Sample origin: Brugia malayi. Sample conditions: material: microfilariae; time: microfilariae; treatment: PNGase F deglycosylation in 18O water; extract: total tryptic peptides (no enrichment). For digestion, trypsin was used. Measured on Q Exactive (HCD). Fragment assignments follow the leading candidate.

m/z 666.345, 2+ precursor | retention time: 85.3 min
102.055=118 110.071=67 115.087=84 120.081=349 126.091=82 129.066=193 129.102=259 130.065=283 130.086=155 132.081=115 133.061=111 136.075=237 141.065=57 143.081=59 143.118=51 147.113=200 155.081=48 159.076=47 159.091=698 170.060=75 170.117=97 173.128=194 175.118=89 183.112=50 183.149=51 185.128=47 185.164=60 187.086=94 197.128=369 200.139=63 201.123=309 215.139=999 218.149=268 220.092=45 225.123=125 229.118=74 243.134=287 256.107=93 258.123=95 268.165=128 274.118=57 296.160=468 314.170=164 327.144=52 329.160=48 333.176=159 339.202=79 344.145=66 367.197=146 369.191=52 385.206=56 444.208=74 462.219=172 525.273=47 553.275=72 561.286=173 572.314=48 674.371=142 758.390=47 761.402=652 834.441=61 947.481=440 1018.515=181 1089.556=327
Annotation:
147.113  y1
218.149  y2
333.176  y3
462.219  y4
561.286  y5
674.371  y6
761.402  y7
947.481  y8
1018.515  y9
1089.556  y10
243.134  b2
314.170  b3
385.206  b4
129.102  y1-H2O
130.086  y1-NH3
200.139  y2-H2O
201.123  y2-NH3
444.208  y4-H2O
225.123  b2-H2O
296.160  b3-H2O
367.197  b4-H2O
553.275  b5-H2O
102.055  a1
215.139  a2
115.087  int AA-CO
143.081  int AA
185.128  int IA
229.118  int VE
256.107  int WS-H2O
258.123  int AW
274.118  int WS
329.160  int AAW
344.145  int VED
159.091  immonium W
Putative IDs:
#1 EIAAWSLVEDAK 0.99
Chemical formula: C60H94N14O20; Explained intensity: 69%; Cleavages seen: 10 of 11; Protein: Bm9873 (Bma-npp-23, A0A0K0K0T1); Protein's organism: Brugia malayi; Neutral mass: 1330.675 Da